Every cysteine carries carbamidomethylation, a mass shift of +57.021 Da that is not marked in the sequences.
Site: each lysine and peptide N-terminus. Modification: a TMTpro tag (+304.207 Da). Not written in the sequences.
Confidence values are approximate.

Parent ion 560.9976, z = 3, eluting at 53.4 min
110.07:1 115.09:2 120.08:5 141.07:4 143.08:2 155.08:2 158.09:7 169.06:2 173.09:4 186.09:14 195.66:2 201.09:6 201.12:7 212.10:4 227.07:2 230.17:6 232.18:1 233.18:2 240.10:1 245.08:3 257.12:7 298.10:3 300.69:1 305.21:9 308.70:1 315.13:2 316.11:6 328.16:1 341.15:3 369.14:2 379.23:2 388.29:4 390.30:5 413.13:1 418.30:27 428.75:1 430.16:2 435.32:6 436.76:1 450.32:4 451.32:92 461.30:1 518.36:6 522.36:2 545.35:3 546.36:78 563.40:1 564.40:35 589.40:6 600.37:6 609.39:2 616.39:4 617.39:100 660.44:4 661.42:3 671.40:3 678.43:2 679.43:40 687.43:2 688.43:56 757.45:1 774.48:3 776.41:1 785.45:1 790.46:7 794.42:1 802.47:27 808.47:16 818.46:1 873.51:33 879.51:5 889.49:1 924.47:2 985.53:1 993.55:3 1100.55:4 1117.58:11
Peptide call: LQAANAEDIK, high
Modified residues: only the fixed ones | Molecular formula: C61[13C]14H127N15[15N]4O23 | Cleavages seen: 9 of 9 | Protein's organism: Rattus norvegicus | Measured neutral mass: 1679.971 Da | Residues the ladder does not order: none
Fragment annotation:
mz,ion
451.32,y1
564.40,y2
679.43,y3
808.47,y4
879.51,y5
993.55,y6
418.30,b1
546.36,b2
617.39,b3
688.43,b4
802.47,b5
873.51,b6
1117.58,b8
661.42,y3-H2O
790.46,y4-H2O
600.37,b3-NH3
671.40,b4-NH3
785.45,b5-NH3
985.53,b7-NH3
1100.55,b8-NH3
390.30,a1
518.36,a2
589.40,a3
660.44,a4
774.48,a5
115.09,internal-AA-CO
143.08,internal-AA
158.09,internal-AN-CO
173.09,internal-AE-CO
186.09,internal-AN
201.09,internal-AE
227.07,internal-ED-H2O
245.08,internal-ED
257.12,internal-AAN
298.10,internal-AED-H2O
315.13,internal-NAE
316.11,internal-AED
328.16,internal-AANA
430.16,internal-NAED
305.21,intact tag

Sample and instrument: Taxon: Rattus norvegicus. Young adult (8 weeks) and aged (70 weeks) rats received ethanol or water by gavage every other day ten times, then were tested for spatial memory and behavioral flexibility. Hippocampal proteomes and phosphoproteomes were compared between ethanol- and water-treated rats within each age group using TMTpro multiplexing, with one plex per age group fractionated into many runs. The protease used was trypsin. Tandem mass spectra were obtained on Q Exactive HF.